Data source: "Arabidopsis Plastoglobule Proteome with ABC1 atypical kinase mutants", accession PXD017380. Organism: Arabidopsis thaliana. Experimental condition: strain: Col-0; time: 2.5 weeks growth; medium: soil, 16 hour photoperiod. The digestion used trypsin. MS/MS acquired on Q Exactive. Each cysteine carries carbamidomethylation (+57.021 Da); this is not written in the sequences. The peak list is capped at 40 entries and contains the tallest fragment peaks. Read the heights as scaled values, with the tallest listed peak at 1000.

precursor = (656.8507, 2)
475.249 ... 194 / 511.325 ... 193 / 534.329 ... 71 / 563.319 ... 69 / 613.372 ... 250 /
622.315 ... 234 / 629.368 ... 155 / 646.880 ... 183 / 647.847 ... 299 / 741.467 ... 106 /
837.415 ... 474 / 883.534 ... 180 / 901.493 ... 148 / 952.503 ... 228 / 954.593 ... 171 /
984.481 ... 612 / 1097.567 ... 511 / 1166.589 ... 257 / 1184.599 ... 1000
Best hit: KSLFSQFNVDK [99%]
Modifications: none
Chemical formula: C60H93N15O18
Calculated monoisotopic mass: 1311.6823 Da
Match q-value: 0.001
Observed mass: 1311.687 Da
Order not fixed by the main ion series: V9-D10
Assignments:
- 1184.599: y10
- 984.481: y8
- 1097.567: y9
- 837.415: y7
- 647.847: precursor-H2O^2
- 1166.589: b10
- 622.315: y5
- 952.503: b8
- 475.249: y4
- 563.319: b5